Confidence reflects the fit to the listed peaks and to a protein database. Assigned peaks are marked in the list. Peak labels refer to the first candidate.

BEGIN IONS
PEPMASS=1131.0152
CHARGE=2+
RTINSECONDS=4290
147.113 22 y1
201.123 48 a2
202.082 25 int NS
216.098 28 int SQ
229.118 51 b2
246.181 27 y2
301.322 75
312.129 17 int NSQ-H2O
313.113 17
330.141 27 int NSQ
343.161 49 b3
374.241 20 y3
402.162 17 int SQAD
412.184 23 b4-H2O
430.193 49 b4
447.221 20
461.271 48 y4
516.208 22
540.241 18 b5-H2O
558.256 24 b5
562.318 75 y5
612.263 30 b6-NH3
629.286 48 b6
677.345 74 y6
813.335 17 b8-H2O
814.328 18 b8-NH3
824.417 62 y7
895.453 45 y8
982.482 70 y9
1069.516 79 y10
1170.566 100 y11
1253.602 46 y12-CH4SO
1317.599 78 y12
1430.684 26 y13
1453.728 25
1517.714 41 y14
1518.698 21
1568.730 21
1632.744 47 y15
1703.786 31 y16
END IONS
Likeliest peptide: DLNSQADSLM[Oxidation]TSSAFDTSQVK
Match confidence: high
Modified residues: oxidation on M10; Formula: C92H149N25O39S; Error: -0.3 ppm; Cleavages seen: 19 of 20; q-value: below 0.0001; Taxon: Mus musculus; Precursor neutral mass: 2260.016 Da

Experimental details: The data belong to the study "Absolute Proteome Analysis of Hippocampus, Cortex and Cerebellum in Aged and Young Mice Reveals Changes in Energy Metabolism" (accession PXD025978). Species of origin: Mus musculus. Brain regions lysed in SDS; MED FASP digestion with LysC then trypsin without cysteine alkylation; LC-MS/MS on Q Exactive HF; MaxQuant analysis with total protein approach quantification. Sample conditions: strain: C57BL/10J; extract: SDS lysate, MED FASP LysC and trypsin digest. The proteins had been digested by trypsin. MS/MS on Q Exactive HF, fragmentation by HCD.